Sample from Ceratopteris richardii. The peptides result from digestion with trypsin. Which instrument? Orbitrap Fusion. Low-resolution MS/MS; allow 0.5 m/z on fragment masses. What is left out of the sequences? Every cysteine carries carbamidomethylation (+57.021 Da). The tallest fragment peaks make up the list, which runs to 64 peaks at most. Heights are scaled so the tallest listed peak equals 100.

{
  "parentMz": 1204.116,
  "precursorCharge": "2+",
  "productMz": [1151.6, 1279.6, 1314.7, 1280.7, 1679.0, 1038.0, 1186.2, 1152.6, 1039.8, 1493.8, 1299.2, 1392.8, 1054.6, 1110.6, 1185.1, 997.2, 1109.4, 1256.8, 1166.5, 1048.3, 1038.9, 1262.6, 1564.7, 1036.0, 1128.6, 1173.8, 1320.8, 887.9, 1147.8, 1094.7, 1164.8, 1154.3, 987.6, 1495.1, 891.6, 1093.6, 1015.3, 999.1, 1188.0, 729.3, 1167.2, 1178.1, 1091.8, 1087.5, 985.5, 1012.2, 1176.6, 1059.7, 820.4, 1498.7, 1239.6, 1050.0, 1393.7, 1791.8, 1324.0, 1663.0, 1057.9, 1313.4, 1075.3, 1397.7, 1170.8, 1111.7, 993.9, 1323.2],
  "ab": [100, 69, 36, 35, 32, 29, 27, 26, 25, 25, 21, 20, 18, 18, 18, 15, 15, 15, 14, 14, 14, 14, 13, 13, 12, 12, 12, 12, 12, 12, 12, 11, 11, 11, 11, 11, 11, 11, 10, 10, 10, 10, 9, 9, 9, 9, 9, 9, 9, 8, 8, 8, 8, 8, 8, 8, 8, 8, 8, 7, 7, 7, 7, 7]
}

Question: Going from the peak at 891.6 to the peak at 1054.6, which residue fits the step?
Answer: The spacing comes out at 163.0. That corresponds to tyrosine (Y), residue mass 163.1.

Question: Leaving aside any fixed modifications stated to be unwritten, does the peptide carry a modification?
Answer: No, there is none to report.

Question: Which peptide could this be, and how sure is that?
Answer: VDSVTNINATIQPYAEAFGLQR
Probability: 99%

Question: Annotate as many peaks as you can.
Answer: 729.3 b7; 820.4 y7; 891.6 y8; 987.6 a10; 1054.6 y9; 1110.6 b11-H2O; 1128.6 b11; 1151.6 y10; 1152.6 y10 isotope; 1239.6 b12-NH3; 1256.8 b12; 1262.6 y11-NH3; 1279.6 y11; 1280.7 y11 isotope; 1392.8 y12; 1393.7 y12 isotope; 1493.8 y13; 1498.7 b14-H2O; 1564.7 y14; 1679.0 y15; 1791.8 y16

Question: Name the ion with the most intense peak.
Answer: It is y10 at m/z 1151.6: the last 10 residues (PYAEAFGLQR), charge 1+.

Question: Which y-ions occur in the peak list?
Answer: y7, y8, y9, y10, y11, y12, y13, y14, y15 and y16.

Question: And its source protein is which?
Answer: Chlorophyll a-b binding protein, chloroplastic (KP509_05G075200, A0A8T2UV76), residues 119 to 140.

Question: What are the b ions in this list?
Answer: b7, b11 and b12.